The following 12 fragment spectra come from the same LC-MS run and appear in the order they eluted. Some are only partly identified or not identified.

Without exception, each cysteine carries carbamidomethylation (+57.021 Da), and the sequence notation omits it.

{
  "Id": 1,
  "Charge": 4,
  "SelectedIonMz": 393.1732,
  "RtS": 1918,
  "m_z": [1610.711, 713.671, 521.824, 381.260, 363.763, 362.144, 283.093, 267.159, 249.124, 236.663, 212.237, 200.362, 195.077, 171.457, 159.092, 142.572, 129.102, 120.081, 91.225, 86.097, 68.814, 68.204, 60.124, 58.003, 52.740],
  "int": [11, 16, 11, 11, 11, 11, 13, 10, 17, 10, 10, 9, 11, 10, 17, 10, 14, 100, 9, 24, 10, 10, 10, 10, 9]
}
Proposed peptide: no peptide assigned

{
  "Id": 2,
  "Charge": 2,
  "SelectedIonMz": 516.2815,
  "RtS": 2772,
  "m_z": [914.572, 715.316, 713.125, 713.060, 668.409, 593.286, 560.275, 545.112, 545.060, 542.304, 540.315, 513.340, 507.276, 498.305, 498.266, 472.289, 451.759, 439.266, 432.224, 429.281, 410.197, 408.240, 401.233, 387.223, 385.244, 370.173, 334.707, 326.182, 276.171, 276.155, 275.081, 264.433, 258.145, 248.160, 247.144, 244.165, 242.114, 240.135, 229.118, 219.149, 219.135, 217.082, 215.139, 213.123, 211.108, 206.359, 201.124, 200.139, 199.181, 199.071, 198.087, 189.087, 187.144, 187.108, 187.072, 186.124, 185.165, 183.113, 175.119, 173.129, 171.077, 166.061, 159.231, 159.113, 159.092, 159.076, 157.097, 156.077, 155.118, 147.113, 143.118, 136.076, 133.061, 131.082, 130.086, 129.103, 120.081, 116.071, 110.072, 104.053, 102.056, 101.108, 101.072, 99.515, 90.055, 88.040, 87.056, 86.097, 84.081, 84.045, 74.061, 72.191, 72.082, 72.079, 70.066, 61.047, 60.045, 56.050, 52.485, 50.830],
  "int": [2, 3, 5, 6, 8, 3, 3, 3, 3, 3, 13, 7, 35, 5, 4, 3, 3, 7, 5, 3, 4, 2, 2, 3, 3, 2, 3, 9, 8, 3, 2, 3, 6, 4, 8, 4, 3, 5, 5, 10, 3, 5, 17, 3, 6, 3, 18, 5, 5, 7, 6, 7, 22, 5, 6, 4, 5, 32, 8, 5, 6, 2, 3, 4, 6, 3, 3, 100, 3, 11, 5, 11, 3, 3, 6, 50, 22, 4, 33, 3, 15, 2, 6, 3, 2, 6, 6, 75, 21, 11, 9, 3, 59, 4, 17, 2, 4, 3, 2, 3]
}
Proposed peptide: ESFKTLGIH
Confidence: 90%
Explained intensity: 43% | Bonds covered: 7 of 8 | Source protein: GST N-terminal domain-containing protein (CNAG_00139, J9VG04) | Organism: Cryptococcus neoformans
Peaks accounted for: 60.045 (S immonium), 74.061 (T immonium), 84.045 (E-H2O immonium), 84.081 (K-NH3 immonium), 86.097 (L/I immonium), 101.108 (K immonium), 102.056 (a1), 110.072 (H immonium), 120.081 (F immonium), 156.077 (y1), 189.087 (a2), 199.071 (b2-H2O), 217.082 (b2), 326.182 (y3), 334.707 (y6++), 385.244 (TLGI internal), 408.240 (y7++), 439.266 (y4), 451.759 (y8++), 507.276 (precursor-H2O++), 540.315 (y5), 668.409 (y6)

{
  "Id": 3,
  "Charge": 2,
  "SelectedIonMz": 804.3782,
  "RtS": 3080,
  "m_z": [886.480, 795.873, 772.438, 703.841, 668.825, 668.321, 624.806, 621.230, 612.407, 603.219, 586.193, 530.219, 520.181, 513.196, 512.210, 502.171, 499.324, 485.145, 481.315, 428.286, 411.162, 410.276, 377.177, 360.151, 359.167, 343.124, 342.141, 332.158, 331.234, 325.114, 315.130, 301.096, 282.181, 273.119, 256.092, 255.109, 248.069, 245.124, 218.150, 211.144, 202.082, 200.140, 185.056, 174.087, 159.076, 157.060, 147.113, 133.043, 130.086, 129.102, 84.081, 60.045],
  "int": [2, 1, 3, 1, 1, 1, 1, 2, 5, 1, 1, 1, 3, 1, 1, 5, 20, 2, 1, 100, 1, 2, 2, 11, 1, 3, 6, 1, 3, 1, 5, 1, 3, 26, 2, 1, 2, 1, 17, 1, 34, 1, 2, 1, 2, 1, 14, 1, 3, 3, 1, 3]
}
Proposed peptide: SNASDDGFKTM[Oxidation]KYK
Confidence: 25%
Peaks accounted for: 60.045 (a1), 84.081 (K-NH3 immonium), 129.102 (y1-H2O), 130.086 (y1-NH3), 147.113 (y1), 174.087 (a2), 185.056 (b2-NH3), 202.082 (b2), 245.124 (a3), 255.109 (b3-H2O), 256.092 (b3-NH3), 273.119 (b3), 332.158 (a4), 342.141 (b4-H2O), 343.124 (b4-NH3), 360.151 (b4), 624.806 (y10++), 668.321 (y11++), 668.825 (y11++ iso1), 703.841 (y12++)

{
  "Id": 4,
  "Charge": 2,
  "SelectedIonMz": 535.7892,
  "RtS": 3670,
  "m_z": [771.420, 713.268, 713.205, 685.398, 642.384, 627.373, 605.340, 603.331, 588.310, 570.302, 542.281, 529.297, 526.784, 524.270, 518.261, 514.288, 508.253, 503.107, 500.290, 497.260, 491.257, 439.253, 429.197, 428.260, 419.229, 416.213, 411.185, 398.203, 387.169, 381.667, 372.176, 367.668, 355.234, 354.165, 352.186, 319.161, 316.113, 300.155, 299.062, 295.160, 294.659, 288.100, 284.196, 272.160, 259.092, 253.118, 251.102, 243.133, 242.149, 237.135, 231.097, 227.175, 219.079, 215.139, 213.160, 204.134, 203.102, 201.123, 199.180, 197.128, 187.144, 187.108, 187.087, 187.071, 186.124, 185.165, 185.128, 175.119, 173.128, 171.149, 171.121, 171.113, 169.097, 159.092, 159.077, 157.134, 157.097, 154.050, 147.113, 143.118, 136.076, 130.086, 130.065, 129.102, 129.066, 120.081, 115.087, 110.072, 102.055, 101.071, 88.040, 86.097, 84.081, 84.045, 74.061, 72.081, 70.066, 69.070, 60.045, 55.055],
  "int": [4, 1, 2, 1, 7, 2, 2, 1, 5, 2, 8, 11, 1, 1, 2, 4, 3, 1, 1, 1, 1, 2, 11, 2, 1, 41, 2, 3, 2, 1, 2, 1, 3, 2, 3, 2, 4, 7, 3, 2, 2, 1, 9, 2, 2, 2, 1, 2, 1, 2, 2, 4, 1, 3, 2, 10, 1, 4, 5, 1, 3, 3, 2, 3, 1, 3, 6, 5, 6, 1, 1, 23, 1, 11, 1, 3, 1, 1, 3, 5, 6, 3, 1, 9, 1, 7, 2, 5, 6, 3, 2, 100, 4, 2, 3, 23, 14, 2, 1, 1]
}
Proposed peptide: LADEVPEAVK
Confidence: 40%
Peaks accounted for: 70.066 (P immonium), 72.081 (V immonium), 84.045 (E-H2O immonium), 84.081 (K-NH3 immonium), 86.097 (L/I immonium), 88.040 (D immonium), 102.055 (E immonium), 129.102 (y1-H2O), 130.086 (y1-NH3), 147.113 (y1), 157.134 (a2), 185.128 (b2), 272.160 (y5++), 300.155 (b3), 316.113 (ADE internal), 411.185 (b4-H2O), 429.197 (b4), 526.784 (precursor-H2O++), 642.384 (y6), 771.420 (y7)

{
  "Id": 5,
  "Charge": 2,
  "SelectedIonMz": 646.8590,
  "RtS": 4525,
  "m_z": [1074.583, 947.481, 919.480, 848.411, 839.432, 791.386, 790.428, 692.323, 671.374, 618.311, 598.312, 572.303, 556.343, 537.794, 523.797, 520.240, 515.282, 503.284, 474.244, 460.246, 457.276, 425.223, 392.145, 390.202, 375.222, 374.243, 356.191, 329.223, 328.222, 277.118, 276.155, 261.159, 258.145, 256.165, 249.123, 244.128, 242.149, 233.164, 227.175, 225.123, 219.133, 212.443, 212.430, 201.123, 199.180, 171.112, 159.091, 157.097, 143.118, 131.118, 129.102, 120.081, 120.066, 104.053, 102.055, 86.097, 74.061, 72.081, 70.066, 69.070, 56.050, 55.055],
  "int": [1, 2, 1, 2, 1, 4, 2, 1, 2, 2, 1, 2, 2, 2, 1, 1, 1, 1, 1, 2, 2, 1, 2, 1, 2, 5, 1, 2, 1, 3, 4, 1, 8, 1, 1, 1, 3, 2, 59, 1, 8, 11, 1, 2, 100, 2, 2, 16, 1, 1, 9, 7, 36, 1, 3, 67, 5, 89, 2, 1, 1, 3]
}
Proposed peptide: unidentified

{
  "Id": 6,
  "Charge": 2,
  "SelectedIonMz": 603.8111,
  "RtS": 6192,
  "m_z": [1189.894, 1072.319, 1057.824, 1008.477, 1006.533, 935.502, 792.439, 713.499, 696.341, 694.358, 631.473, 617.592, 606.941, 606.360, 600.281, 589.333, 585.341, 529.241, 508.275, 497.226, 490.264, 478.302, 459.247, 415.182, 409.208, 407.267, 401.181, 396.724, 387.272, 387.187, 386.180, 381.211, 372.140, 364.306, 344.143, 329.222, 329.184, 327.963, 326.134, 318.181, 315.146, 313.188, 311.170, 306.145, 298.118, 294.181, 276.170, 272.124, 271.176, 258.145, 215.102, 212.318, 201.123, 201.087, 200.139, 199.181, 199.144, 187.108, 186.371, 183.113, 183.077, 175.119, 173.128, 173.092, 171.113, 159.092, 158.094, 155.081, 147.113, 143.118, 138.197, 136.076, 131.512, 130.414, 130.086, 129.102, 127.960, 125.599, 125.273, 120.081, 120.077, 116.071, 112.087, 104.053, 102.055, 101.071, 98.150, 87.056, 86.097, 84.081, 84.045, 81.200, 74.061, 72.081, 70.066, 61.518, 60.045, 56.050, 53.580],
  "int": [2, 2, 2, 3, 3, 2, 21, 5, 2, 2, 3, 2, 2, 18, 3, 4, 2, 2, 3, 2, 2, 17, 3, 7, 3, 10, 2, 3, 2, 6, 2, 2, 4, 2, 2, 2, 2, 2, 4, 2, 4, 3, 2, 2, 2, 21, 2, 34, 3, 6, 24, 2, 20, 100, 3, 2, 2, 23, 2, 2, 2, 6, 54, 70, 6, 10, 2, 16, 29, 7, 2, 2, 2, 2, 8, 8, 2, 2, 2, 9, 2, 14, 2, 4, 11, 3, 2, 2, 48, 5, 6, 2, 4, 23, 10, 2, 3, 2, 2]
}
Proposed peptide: not identified
Part of the spectrum fits: SLGADAWVDFK, charge 2, m/z 604.80; its peaks: 147.113 (y1), 201.123 (b2), 258.145 (b3), 294.181 (y2), 329.184 (b4), 409.208 (y3), 508.275 (y4), 694.358 (y5), 1008.477 (y9)

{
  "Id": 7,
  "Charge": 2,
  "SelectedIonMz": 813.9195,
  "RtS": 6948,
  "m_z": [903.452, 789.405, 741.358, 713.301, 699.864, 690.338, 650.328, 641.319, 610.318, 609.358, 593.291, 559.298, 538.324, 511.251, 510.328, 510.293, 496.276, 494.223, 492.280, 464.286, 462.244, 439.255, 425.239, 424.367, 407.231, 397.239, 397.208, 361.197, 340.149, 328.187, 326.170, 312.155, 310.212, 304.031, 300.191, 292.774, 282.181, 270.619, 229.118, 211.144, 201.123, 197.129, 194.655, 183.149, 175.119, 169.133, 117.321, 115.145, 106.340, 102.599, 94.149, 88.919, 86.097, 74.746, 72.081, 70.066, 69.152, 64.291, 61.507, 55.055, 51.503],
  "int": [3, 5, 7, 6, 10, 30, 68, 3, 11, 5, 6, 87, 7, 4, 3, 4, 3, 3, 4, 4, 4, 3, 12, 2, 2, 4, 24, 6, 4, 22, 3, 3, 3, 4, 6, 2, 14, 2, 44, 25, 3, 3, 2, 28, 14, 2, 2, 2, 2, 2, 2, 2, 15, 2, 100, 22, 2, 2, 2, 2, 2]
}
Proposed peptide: LDVPLADNVMPTWR
Confidence: 99%
Explained intensity: 88% | Bonds covered: 12 of 13 | Source protein: Alcohol dehydrogenase (NADP ) (CNAG_01896, J9VUF9) | Organism: Cryptococcus neoformans
Peaks accounted for: 70.066 (P immonium), 72.081 (V immonium), 86.097 (L/I immonium), 169.133 (VP-CO internal), 175.119 (y1), 183.149 (PL-CO internal), 197.129 (VP internal), 201.123 (a2), 211.144 (PL internal), 229.118 (b2), 282.181 (PLA internal), 300.191 (a3), 310.212 (VPL internal), 312.155 (DVP internal), 328.187 (b3), 361.197 (y2), 397.208 (PLAD internal), 407.231 (b4-H2O), 425.239 (b4), 462.244 (y3), 510.328 (a5), 511.251 (PLADN internal), 538.324 (b5), 559.298 (y4), 593.291 (y10-NH3++), 609.358 (b6), 610.318 (PLADNV internal), 641.319 (y11-H2O++), 650.328 (y11++), 690.338 (y5), 699.864 (y12++), 789.405 (y6), 903.452 (y7)

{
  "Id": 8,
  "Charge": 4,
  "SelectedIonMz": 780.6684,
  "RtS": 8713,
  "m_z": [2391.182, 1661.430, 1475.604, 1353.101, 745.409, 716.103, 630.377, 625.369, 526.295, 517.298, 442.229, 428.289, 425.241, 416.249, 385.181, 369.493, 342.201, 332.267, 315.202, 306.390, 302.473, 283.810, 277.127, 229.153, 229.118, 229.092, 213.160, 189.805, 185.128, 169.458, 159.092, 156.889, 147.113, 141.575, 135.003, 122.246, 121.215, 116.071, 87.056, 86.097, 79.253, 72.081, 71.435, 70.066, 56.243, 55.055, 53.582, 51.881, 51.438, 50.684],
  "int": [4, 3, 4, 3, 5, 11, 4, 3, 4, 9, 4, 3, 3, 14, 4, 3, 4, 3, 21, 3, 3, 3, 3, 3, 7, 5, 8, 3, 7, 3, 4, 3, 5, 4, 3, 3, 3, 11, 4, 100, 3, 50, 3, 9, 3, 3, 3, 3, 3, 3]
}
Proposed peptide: no peptide assigned

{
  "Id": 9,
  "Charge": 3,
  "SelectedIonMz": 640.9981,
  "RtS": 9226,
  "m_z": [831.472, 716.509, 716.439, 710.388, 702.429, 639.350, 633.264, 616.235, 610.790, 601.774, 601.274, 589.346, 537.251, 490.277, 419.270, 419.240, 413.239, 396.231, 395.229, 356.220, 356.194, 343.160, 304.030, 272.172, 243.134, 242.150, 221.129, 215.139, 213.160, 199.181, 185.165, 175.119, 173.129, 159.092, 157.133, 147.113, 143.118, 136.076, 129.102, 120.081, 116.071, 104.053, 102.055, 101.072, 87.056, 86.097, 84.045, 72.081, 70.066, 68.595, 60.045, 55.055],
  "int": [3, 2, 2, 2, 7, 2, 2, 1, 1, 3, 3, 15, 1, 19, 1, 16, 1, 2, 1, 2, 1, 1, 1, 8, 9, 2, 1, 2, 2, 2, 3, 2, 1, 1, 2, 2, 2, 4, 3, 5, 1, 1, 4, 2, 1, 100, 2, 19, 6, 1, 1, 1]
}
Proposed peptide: no confident match

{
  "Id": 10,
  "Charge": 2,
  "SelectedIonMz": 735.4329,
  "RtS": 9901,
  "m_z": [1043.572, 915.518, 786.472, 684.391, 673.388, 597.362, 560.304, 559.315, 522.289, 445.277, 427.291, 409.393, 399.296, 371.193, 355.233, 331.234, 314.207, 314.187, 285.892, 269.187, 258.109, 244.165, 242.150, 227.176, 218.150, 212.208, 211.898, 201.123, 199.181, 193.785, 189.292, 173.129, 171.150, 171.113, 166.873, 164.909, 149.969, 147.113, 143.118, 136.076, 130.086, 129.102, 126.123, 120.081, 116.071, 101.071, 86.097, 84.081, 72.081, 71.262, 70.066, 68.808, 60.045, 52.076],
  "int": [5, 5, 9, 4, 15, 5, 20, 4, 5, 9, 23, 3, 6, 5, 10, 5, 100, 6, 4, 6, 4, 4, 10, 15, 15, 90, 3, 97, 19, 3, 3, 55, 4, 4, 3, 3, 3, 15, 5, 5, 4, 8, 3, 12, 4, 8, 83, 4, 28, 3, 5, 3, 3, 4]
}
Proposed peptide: no confident match

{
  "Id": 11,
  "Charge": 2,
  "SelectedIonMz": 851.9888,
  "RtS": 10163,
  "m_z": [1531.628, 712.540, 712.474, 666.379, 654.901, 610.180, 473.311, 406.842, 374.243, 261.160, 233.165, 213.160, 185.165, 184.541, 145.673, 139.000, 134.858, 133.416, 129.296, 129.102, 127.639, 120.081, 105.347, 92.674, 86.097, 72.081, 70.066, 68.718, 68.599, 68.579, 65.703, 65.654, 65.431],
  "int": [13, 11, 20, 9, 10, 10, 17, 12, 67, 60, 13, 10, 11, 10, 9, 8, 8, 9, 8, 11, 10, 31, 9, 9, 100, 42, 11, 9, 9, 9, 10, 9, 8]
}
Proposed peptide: unknown

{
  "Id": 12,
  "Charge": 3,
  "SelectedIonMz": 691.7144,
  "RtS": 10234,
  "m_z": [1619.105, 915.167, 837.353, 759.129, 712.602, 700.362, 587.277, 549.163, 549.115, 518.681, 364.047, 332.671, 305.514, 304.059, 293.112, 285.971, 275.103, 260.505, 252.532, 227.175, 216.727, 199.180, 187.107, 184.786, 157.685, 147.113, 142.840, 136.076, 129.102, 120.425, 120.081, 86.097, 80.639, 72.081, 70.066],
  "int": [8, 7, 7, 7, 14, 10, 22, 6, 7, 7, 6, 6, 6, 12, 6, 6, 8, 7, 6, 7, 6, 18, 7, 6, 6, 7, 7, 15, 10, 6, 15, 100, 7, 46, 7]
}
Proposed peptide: no confident match

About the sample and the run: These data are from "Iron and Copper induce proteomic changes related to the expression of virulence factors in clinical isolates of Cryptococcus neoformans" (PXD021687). Taxonomy: Cryptococcus neoformans VNI. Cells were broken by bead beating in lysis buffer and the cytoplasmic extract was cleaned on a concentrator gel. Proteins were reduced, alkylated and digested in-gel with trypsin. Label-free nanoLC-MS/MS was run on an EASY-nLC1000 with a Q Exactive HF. Sample conditions: strain: clinical isolate 2807 (VNI); material: cytoplasmic protein extract of yeast cells; medium: minimal medium. Protease: trypsin. Mass spectrometer used: Q Exactive HF.